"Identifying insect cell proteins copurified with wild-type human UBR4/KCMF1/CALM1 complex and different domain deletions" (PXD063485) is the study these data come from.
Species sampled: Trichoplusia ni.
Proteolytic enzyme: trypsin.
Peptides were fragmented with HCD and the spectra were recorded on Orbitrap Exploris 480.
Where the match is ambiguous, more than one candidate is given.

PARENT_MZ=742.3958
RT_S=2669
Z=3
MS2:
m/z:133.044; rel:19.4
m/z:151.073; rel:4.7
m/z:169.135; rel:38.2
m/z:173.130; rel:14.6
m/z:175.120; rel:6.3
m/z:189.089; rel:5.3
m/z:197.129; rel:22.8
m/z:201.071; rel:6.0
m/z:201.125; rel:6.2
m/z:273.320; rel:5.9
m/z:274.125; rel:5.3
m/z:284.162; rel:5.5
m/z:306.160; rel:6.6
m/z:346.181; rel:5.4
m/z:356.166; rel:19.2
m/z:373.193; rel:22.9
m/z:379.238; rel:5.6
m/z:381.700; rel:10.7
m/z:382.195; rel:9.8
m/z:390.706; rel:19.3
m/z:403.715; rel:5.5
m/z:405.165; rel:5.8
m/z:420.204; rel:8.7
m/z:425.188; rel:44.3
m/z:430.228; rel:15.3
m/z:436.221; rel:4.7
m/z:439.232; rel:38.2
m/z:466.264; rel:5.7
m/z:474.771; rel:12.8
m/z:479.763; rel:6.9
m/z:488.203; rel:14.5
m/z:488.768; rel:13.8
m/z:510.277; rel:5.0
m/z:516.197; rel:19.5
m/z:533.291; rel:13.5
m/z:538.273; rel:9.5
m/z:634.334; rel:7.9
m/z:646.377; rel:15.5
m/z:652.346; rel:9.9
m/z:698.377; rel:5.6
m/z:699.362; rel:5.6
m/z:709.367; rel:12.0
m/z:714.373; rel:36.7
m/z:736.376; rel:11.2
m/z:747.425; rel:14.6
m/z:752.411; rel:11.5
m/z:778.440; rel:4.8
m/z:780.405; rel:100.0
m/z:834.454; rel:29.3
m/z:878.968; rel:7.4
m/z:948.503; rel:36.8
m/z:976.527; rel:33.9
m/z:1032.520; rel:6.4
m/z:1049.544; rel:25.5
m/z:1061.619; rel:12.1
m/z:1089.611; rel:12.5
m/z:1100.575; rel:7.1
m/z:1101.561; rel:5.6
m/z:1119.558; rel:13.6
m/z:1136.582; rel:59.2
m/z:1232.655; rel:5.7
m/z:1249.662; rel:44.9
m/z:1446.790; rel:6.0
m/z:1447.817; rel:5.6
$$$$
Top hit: APREPTQPVISTNSTILNMR (99%)
Error: +1.0 ppm | Matched intensity: 68% | Cleavages seen: 14 of 19 | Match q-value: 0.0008 | Protein: Cyclin-dependent kinase 9 (LOC113505617, A0A7E5WUI6) | Position in protein: 6-25 | Taxon: Trichoplusia ni | Specificity: one end was not made by the enzyme
Peak annotations: 169.135 internal PV-CO, 173.130 internal IS-CO, 175.120 y1, 189.089 internal ST, 197.129 internal PV, 201.125 internal IS, 306.160 y2, 381.700 b7-H2O²⁺, 382.195 b7-NH3²⁺, 390.706 b7²⁺, 420.204 y3, 430.228 b8-H2O²⁺, 439.232 b8²⁺, 479.763 b9-H2O²⁺, 488.768 b9²⁺, 533.291 y4, 634.334 b6-H2O, 646.377 y5, 652.346 b6, 709.367 internal PREPTQ, 747.425 y6, 752.411 a7, 780.405 b7, 834.454 y7, 948.503 y8, 976.527 b9, 1032.520 y9-NH3, 1049.544 y9, 1061.619 a10, 1089.611 b10, 1119.558 y10-NH3, 1136.582 y10, 1249.662 y11